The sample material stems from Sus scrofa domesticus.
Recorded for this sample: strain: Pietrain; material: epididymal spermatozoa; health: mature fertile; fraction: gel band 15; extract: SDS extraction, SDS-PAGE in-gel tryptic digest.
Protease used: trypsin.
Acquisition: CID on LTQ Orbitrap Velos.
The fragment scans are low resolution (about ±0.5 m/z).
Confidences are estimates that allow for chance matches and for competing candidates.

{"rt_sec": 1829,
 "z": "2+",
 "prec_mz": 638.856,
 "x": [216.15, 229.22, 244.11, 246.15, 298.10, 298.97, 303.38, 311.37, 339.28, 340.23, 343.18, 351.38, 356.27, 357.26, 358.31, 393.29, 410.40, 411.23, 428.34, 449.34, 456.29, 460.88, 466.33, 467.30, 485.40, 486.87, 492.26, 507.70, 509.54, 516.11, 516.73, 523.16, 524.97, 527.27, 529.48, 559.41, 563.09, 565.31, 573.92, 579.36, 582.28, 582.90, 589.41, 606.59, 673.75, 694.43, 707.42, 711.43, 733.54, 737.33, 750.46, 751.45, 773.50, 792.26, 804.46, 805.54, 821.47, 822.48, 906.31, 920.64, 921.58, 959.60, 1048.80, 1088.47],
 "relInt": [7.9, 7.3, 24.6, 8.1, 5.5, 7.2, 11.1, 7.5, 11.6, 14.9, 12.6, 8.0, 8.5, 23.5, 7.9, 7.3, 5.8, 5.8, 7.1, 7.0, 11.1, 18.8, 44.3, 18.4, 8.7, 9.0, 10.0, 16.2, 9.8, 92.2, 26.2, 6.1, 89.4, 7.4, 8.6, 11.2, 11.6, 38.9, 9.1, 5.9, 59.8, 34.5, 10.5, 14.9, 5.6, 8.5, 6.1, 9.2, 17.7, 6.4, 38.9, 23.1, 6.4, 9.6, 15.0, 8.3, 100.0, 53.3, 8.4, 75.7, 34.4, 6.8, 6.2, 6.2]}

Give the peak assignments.
| m/z | ion |
|---|---|
| 244.11 | y(2) |
| 339.28 | y(3)-H2O |
| 340.23 | y(3)-NH3 |
| 357.26 | y(3) |
| 358.31 | y(3) iso1 |
| 460.88 | b(7)^2 |
| 485.40 | y(4) |
| 565.31 | b(4)-NH3 or y(5)-NH3 |
| 582.28 | y(5) or b(4) |
| 792.26 | b(6) |
| 920.64 | b(7) |
| 921.58 | b(7) iso1 |

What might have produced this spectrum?
YRDFLPQLPK
Confidence in the match: 0.95

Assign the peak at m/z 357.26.
Identity of m/z 357.26: y(3) - the last 3 residues (LPK), charge 1+.

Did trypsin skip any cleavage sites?
1 altogether: after R2.

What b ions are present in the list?
b6 and b7.

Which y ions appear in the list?
y2, y3 and y4.